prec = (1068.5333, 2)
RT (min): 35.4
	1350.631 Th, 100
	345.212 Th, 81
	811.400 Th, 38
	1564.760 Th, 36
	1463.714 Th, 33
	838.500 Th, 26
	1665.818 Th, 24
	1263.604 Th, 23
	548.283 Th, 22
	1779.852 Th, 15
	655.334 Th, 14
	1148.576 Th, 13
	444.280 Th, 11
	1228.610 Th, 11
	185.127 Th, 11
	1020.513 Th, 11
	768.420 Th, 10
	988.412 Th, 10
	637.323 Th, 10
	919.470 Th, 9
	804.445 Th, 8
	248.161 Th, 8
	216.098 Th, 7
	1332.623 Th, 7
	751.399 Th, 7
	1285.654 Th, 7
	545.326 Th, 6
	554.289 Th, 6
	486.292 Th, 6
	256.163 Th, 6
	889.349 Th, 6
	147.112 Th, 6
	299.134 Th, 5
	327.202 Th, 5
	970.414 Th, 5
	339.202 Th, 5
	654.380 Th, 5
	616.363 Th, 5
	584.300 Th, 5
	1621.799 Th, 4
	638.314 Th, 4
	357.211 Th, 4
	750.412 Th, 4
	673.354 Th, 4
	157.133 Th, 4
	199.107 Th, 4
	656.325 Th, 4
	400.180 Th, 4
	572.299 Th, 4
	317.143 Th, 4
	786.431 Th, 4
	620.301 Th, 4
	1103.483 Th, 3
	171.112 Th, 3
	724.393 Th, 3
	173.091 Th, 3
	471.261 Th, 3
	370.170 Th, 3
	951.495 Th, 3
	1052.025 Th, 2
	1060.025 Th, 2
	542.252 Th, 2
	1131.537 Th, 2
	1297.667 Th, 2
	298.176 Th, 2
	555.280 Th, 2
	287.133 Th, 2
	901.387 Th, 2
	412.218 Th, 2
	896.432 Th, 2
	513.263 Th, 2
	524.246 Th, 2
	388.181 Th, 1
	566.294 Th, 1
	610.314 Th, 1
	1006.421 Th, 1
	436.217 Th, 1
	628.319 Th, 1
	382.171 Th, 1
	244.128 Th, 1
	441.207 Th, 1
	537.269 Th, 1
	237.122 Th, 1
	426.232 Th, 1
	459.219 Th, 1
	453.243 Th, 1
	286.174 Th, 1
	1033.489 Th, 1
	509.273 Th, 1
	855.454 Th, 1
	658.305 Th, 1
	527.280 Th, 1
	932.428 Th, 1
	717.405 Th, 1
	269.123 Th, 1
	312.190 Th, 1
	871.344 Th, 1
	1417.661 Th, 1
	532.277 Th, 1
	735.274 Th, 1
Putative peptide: LAATNTTISDQTDSTATVPTK
Confidence: 0.99
Modifications: none | Calculated monoisotopic mass: 2135.0594 Da | Error: -3.4 ppm | Backbone bonds with an ion: 19 of 20 | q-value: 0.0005 | Protein match: Alpha,alpha-trehalose-phosphate synthase [UDP-forming] 5 (TPS5, O23617) | Residues: 839-859 | Precursor neutral mass: 2135.052 Da | Peptide ends: one end was not made by the enzyme | Residues the ladder does not order: L1-A2
Fragment assignments:
y1 147.112
a2 157.133
internal-PT-CO 171.112
internal-AT 173.091
b2 185.127
internal-PT 199.107
internal-TN 216.098
internal-AAT 244.128
y2 248.161
b3 256.163
internal-ATN-H2O 269.123
internal-ATN 287.133
internal-TVP 298.176
internal-TNT-H2O 299.134
internal-TNT 317.143
y3-H2O 327.202
b4-H2O 339.202
y3 345.212
b4 357.211
internal-ATNT 388.181
y4 444.280
b5-H2O 453.243
y5 545.326
b6-H2O 554.289
b6-NH3 555.280
b6 572.299
y6 616.363
b7-H2O 655.334
b7-NH3 656.325
b7 673.354
y7 717.405
b8-H2O 768.420
b8 786.431
y8 804.445
b9-H2O 855.454
y9 919.470
y10 1020.513
prec-NH3²⁺ 1060.025
y11-NH3 1131.537
y11 1148.576
y12 1263.604
b13 1332.623
y13 1350.631
y14 1463.714
y15 1564.760
y16 1665.818
y17 1779.852

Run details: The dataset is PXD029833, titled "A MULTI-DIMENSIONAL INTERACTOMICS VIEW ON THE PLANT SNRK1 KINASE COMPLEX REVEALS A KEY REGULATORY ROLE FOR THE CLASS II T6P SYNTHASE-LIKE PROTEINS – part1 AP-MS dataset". In terms of species, the sample is from Arabidopsis thaliana. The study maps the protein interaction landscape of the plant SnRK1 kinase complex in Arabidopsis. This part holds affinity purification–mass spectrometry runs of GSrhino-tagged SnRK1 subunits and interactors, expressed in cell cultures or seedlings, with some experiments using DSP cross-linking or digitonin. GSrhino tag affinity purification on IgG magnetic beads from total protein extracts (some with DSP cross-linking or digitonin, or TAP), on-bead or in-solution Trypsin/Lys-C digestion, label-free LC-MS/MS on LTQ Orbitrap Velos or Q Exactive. Proteins were proteolysed with trypsin.